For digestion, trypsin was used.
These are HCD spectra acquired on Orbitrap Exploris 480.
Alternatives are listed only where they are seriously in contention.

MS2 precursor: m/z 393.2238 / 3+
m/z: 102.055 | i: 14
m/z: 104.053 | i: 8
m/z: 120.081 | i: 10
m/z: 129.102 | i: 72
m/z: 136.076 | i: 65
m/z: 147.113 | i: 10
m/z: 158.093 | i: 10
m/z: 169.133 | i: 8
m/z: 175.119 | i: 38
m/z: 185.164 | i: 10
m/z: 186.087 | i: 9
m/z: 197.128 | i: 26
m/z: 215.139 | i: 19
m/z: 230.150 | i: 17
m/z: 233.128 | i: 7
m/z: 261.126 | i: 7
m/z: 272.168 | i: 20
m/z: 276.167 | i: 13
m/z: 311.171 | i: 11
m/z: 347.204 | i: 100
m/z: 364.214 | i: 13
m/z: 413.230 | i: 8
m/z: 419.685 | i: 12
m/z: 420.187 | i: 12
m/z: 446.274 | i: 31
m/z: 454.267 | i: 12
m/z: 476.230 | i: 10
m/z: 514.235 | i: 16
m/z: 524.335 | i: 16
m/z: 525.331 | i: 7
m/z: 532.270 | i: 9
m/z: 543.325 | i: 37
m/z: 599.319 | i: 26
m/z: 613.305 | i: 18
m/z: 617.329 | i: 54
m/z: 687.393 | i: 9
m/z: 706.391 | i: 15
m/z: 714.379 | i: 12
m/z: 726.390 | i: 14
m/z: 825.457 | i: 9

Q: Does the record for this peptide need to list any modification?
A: No, none.

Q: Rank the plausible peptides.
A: ELTKYPVATR, very strong, 99%

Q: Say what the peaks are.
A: 102.06 [a1]; 136.08 [imm Y]; 158.09 [y1-NH3]; 169.13 [PV-CO internal]; 175.12 [y1]; 197.13 [PV internal]; 215.14 [a2]; 230.15 [TK internal]; 272.17 [y5++]; 276.17 [y2]; 347.20 [y3]; 446.27 [y4]; 454.27 [b4-H2O]; 543.33 [y5]; 617.33 [b5-H2O]; 706.39 [y6]; 714.38 [b6-H2O]
Likely interfering peptide: ANAVVLVSHDR (3+, m/z 394.22): 186.09 [b2]; 514.24 [y4]; 613.31 [y5]; 726.39 [y6]; 825.46 [y7]